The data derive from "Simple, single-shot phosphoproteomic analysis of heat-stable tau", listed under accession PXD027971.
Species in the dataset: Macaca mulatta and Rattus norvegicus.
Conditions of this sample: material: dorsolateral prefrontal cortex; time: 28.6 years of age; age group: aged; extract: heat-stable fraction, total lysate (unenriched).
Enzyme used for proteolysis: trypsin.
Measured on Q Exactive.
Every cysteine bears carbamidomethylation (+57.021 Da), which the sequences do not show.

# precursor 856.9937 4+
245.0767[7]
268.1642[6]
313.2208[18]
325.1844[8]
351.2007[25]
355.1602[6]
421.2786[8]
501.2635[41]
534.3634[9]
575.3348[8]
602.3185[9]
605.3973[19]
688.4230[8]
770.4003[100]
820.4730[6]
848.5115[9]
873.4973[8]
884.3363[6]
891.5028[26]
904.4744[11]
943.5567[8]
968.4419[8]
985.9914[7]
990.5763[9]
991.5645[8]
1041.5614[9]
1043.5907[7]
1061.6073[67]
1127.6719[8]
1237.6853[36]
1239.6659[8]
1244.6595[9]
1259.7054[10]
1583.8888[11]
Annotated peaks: 501.2635 y4, 602.3185 y5 +T, 770.4003 y7 +PA, 1041.5614 y10 +ATV, 1237.6853 y12 +PV, 820.4730 b8, 891.5028 b9 +A, 990.5763 b10 +V, 1061.6073 b11 +A, 1259.7054 b13 +PT, 1583.8888 b16 +PVQ, 873.4973 b9-H2O, 1043.5907 b11-H2O, 268.1642 int(PAV), 325.1844 int(PVQ), 355.1602 int(PQE), 421.2786 int(PPII), 534.3634 int(PPIII), 605.3973 int(PPIIIA)
Ranked matches:
#1 EPVRAPAVAVAPTPVQPPIIIAPVATVPATPQEK - 0.90
Modified residues: none
Chemical formula: C158H262N40O44
Monoisotopic mass: 3423.9494 Da
Error: -1.1 ppm
Matched intensity: 73%
Bonds covered: 11 of 33
Protein's organism: Macaca mulatta
Measured neutral mass: 3423.946 Da
Order not shown by the fragments: E1-V8, P12-T13, P14-Q16, P17-A22, P23-V24, A25-V27, P28-A29, P31-K34